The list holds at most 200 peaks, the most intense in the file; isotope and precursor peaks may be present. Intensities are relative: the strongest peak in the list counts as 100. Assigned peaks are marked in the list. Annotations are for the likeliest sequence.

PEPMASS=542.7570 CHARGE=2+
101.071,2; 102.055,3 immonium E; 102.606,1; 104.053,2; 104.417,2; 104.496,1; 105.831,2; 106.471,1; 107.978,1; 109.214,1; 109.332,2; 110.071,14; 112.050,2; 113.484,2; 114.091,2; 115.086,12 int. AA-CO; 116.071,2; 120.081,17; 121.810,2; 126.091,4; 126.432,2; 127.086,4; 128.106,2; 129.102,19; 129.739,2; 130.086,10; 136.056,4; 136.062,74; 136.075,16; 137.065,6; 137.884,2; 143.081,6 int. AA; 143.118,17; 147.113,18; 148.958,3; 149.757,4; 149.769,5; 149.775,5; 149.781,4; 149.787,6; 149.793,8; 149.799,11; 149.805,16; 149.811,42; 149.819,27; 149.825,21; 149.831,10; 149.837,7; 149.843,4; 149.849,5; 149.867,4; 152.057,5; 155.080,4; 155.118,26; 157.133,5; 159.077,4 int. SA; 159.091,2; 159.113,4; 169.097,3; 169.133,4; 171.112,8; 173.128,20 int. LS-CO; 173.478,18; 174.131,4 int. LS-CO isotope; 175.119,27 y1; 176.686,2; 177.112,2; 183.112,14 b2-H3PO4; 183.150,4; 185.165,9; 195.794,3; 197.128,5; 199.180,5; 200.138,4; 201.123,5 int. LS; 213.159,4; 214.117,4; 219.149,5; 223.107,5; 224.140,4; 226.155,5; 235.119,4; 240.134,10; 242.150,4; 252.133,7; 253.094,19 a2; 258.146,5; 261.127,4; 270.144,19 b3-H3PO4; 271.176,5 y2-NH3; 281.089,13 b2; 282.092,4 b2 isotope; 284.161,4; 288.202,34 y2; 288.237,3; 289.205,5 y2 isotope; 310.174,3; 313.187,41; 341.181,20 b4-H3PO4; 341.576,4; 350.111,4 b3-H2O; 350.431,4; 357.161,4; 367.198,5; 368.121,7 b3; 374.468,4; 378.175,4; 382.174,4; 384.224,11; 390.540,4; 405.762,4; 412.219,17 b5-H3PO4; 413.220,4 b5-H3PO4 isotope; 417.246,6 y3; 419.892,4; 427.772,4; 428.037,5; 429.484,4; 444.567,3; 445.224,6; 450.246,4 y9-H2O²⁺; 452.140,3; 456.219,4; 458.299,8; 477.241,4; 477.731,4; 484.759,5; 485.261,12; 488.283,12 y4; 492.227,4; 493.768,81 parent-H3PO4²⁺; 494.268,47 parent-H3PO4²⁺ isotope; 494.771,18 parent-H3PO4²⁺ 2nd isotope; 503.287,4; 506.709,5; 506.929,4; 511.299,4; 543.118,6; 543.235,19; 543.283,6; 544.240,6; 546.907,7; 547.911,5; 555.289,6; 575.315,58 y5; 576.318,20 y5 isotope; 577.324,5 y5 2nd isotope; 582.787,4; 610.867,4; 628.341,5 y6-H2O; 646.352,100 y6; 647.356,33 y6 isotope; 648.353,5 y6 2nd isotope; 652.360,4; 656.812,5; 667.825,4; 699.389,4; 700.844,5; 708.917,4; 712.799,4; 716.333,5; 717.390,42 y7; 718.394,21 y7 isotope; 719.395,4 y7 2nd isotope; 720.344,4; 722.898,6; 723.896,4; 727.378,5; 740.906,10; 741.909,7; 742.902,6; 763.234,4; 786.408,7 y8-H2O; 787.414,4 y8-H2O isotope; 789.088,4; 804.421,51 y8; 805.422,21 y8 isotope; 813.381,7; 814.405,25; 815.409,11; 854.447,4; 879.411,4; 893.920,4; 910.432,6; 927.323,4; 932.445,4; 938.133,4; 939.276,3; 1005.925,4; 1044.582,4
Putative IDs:
  S[Phospho]LSAASAELR: 0.98
Modified residues: phosphorylation on S1
Calculated monoisotopic mass: 1083.4962 Da
Explained intensity: 44%
Backbone bonds with an ion: 8 of 9
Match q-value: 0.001
Protein match: Flagellar protein (K1I37_19555, A0A9E6ZKY0)
Residues: 105-114
Protein's organism: Alicyclobacillus acidoterrestris
Measured neutral mass: 1083.499 Da

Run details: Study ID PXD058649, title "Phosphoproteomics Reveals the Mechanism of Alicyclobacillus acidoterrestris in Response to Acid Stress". Sample organism: Alicyclobacillus acidoterrestris. Conditions of this sample: material: cells; medium: AAM medium. The protease used was trypsin. Instrument = Q Exactive HF; fragmentation = HCD.